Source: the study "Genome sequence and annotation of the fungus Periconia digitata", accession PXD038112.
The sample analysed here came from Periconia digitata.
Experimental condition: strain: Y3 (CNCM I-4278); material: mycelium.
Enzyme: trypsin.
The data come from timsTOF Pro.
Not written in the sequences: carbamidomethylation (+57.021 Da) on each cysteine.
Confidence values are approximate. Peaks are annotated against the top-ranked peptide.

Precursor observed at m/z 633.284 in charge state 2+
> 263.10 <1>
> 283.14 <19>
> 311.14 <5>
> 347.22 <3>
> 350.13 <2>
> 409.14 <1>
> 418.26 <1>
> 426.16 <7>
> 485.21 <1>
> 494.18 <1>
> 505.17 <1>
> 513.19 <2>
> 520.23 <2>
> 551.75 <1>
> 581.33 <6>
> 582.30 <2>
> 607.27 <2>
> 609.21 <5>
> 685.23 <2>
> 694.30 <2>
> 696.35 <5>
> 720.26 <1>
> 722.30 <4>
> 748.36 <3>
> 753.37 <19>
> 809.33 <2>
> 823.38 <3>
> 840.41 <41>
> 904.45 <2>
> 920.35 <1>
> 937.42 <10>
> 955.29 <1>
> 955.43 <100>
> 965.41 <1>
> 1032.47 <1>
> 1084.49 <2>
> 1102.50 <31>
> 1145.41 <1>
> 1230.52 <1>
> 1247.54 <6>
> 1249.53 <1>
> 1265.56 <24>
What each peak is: 347.22: y3 +LSK, 418.26: y4 +A, 581.33: y5 +Y, 696.35: y6 +D, 753.37: y7 +G, 840.41: y8 +S, 955.43: y9 +D, 1102.50: y10 +F, 551.75: y10(2+), 311.14: b2 +YF, 426.16: b3 +D, 513.19: b4 +S, 685.23: b6 +GD, 823.38: y8-17, 937.42: y9-18, 1084.49: y10-18, 283.14: a2, 1265.56: precursor, 350.13: internal FDS
Rank 1: YFDSGDYALSK, almost certain
Modifications: none
Molecular formula: C58H80N12O20
Calculated mass: 1264.5612 Da
Matched intensity: 86%
Backbone bonds with an ion: 8 of 10
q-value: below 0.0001
Protein: mRNA stability protein (PDIGIT_LOCUS11854, A0A9W4XS77)
Residues: 44-54